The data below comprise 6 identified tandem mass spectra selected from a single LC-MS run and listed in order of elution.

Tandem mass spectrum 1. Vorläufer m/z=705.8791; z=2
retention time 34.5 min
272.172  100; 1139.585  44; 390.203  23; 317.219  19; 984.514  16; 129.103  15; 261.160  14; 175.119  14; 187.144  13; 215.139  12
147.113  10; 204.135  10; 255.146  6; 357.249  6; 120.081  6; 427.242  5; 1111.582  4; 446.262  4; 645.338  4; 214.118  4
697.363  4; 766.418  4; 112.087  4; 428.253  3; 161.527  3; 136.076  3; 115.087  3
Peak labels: 175.119 -> y1 +R, 272.172 -> y2 +P, 645.338 -> y5 +MIE, 984.514 -> y8 +PLE, 214.118 -> b2 +VN, 427.242 -> b4 +GR, 766.418 -> b7 +PLE, 1139.585 -> b10 +MIE, 255.146 -> y2-NH3, 697.363 -> p-NH3(2+), 112.087 -> R-NH3 immonium
Best hit: VNGRPLEMIEPR 90%
Monoisotopic mass: 1409.7449 Da | Mass error: -0.9 ppm | Matched intensity: 58% | Backbone bonds with an ion: 5 of 11 | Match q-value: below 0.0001 | Organism: Homo sapiens | Measured neutral mass: 1409.744 Da | Order not fixed by the main ion series: V1-N2, G3-R4, P5-E7, M8-E10

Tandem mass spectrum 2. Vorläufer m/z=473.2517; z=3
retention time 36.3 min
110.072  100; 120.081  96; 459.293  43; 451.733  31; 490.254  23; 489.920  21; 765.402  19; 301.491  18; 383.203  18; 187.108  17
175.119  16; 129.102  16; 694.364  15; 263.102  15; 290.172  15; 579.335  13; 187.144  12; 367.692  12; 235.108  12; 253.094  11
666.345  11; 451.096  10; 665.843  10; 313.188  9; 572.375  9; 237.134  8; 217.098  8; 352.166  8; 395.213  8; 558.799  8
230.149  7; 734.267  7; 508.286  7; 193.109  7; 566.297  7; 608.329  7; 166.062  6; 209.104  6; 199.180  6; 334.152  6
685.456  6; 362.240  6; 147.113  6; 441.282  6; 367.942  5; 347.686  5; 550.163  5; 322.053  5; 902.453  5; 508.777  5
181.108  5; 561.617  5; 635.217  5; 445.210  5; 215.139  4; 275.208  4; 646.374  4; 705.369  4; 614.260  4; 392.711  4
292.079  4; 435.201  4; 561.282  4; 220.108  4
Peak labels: 175.119 -> y1 +R, 694.364 -> y6, 347.686 -> y6(2+), 765.402 -> y7 +A, 383.203 -> y7(2+), 441.282 -> b4, 120.081 -> F immonium
Best hit: KAIQDPAFSDGIR 85%
Monoisotopic mass: 1416.7361 Da | Mass error: -2.0 ppm | Matched intensity: 22% | Backbone bonds with an ion: 4 of 12 | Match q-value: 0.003 | Organism: Homo sapiens | Measured neutral mass: 1416.733 Da | Order not fixed by the main ion series: K1-Q4, D5-P6, F8-I12

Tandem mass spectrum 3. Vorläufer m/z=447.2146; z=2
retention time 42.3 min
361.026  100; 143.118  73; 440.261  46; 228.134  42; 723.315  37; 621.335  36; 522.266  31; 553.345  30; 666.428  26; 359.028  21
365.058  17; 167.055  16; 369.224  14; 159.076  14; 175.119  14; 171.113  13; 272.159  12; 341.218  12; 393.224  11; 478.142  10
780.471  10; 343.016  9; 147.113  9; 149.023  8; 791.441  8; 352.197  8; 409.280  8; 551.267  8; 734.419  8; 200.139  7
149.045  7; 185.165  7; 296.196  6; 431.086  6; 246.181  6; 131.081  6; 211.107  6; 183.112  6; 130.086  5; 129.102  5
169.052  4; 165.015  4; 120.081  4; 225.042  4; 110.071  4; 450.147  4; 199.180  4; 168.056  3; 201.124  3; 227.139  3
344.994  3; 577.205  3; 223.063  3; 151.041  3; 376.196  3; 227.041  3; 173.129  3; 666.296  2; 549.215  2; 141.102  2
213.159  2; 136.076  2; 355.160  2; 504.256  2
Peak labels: 147.113 -> y1 +K, 551.267 -> y4 +C[Carbamidomethyl]IM, 666.296 -> y5 +D, 723.315 -> y6 +G, 171.113 -> b2 +GL, 228.134 -> b3 +G, 129.102 -> y1-H2O, 130.086 -> y1-NH3, 143.118 -> a2, 200.139 -> a3
Best hit: GLGDC[Carbamidomethyl]IMK 90%
Monoisotopic mass: 892.4147 Da | Mass error: -0.0 ppm | Matched intensity: 26% | Backbone bonds with an ion: 4 of 7 | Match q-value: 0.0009 | Organism: Homo sapiens | Measured neutral mass: 892.415 Da | Order not fixed by the main ion series: G1-L2, C5-M7
Apparently also in the isolation window: TGLVEFAR (2+, m/z 446.75): 159.076 -> b2, 175.119 -> y1, 272.159 -> b3, 393.224 -> y3, 522.266 -> y4, 621.335 -> y5, 734.419 -> y6, 791.441 -> y7

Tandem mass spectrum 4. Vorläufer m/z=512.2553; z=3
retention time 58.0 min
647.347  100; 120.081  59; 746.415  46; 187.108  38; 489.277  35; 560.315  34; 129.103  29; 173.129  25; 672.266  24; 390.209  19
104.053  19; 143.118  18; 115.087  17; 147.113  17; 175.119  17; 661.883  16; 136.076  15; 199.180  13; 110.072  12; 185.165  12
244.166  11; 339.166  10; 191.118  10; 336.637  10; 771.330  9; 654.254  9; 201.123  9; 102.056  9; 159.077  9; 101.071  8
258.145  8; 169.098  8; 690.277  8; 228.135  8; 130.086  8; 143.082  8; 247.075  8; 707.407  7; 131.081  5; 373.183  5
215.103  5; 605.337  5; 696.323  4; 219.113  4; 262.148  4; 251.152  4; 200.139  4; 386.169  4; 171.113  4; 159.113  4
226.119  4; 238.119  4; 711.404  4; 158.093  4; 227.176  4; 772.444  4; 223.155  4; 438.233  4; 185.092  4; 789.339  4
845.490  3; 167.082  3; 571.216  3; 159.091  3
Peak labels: 175.119 -> y1 +R, 262.148 -> y2 +S, 390.209 -> y3 +Q, 489.277 -> y4 +V, 560.315 -> y5 +A, 647.347 -> y6 +S, 746.415 -> y7 +V, 845.490 -> y8 +V, 247.075 -> b2 +MD, 690.277 -> b7, 789.339 -> b8 +V, 158.093 -> y1-NH3, 373.183 -> y3-NH3, 571.216 -> b6-H2O, 672.266 -> b7-H2O, 771.330 -> b8-H2O, 131.081 -> internal SA-CO, 143.118 -> internal AV-CO, 159.077 -> internal SA, 159.113 -> internal VS-CO, 167.082 -> internal SP-H2O, 169.098 -> internal VS-H2O, 171.113 -> internal AV, 173.129 -> internal TV-CO, 185.092 -> internal SP, 187.108 -> internal VS, 200.139 -> internal VQ-CO, 201.123 -> internal TV, 228.135 -> internal VQ, 258.145 -> internal VSA, 101.071 -> Q immonium, 104.053 -> M immonium
Best hit: MDSPSATVVSAVQSR 99%
Monoisotopic mass: 1533.7457 Da | Mass error: -1.1 ppm | Matched intensity: 60% | Backbone bonds with an ion: 9 of 14 | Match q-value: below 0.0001 | Organism: Homo sapiens | Measured neutral mass: 1533.744 Da | Order not fixed by the main ion series: M1-D2, S3-T7

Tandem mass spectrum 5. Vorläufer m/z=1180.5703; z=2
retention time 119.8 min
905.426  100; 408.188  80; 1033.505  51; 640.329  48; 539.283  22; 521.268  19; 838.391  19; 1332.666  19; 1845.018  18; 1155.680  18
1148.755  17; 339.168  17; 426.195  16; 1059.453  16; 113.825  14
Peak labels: 905.426 -> y8, 1332.666 -> y12, 339.168 -> b3 +[Gln->pyro-Glu]-QVQ, 426.195 -> b4 +S, 539.283 -> b5 +L, 640.329 -> b6 +T, 408.188 -> b4-H2O, 521.268 -> b5-H2O
Best hit: [Gln->pyro-Glu]-QVQSLTC[Carbamidomethyl]EVDALKGTNESLER 90%
Monoisotopic mass: 2359.1326 Da | Mass error: -2.8 ppm | Matched intensity: 68% | Backbone bonds with an ion: 6 of 20 | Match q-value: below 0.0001 | Organism: Homo sapiens | Measured neutral mass: 2359.126 Da | Order not fixed by the main ion series: Q1-Q3, C7-V9, D10-K13, G14-R21

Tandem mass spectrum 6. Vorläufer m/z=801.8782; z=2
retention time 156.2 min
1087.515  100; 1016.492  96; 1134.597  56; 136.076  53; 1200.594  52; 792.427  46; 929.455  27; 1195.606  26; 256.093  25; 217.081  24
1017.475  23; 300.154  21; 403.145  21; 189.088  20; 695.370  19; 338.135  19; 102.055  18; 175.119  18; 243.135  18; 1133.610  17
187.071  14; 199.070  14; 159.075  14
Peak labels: 175.119 -> y1 +R, 929.455 -> y7, 1016.492 -> y8 +S, 1087.515 -> y9 +A, 1200.594 -> y10 +L, 217.081 -> b2 +DT, 403.145 -> b4 +GE, 199.070 -> b2-H2O, 256.093 -> b3-H2O, 189.088 -> a2, 159.075 -> internal TG, 187.071 -> internal GE, 243.135 -> internal EL, 300.154 -> internal GEL, 102.055 -> E immonium
Best hit: DTGELASSFLEFMR 90%
Monoisotopic mass: 1601.7396 Da | Mass error: +1.4 ppm | Matched intensity: 65% | Backbone bonds with an ion: 6 of 13 | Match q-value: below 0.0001 | Organism: Homo sapiens | Measured neutral mass: 1601.742 Da | Order not fixed by the main ion series: D1-T2, G3-E4, S8-M13

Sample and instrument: The sample was taken from Homo sapiens. Recorded for this sample: strain: U2OS; material: cells. The protein sample was treated with trypsin for digestion. Analysis was carried out on Q Exactive.